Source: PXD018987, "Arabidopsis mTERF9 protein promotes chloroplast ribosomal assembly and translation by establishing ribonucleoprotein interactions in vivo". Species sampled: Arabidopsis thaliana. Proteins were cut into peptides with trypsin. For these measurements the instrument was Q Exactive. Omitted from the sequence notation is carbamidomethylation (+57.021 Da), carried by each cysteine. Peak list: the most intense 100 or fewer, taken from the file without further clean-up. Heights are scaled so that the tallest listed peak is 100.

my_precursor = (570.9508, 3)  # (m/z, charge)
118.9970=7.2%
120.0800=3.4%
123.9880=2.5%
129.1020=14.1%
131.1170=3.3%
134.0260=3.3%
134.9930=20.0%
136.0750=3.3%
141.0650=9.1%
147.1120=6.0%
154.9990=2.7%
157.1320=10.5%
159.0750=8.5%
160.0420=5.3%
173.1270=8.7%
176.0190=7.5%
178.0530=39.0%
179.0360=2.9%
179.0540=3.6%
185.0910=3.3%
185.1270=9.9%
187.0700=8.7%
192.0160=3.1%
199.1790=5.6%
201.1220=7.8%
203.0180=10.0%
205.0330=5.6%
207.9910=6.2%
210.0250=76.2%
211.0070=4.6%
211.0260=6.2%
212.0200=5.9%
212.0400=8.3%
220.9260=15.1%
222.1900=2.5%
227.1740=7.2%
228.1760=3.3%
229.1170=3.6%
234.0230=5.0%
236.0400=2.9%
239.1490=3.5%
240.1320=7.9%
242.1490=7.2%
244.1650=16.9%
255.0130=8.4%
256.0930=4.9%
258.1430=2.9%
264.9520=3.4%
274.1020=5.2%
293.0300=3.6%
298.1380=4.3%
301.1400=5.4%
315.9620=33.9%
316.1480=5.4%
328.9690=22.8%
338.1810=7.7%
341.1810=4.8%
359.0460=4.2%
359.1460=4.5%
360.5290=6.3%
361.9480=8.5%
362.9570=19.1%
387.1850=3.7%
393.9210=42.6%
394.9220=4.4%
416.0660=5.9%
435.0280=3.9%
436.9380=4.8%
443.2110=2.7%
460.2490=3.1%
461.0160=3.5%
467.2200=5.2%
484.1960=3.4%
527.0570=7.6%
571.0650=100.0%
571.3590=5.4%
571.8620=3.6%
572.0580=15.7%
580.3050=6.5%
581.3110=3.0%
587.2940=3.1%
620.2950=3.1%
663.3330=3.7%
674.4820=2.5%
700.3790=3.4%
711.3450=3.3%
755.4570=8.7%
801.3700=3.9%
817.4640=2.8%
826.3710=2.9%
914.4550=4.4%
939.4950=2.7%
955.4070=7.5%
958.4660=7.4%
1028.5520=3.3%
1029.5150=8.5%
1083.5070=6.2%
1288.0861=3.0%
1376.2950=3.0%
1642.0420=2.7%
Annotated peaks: 338.18: y(2), 467.22: y(3), 580.31: y(4), 711.35: y(5), 826.37: y(6), 955.41: y(7), 1083.51: y(8), 187.07: b(2), 274.10: b(3), 387.19: b(4), 256.09: b(3)-H2O, 159.08: a(2), 136.08: imm Y, 581.31: y(4) 13C
Hits:
1. ADSIIQKEDMIEYR, probability 90%
PTMs: none | Elemental formula: C73H119N19O26S | Calculated mass: 1709.8294 Da | Share of listed intensity explained: 9% | Cleavages seen: 10 of 13 | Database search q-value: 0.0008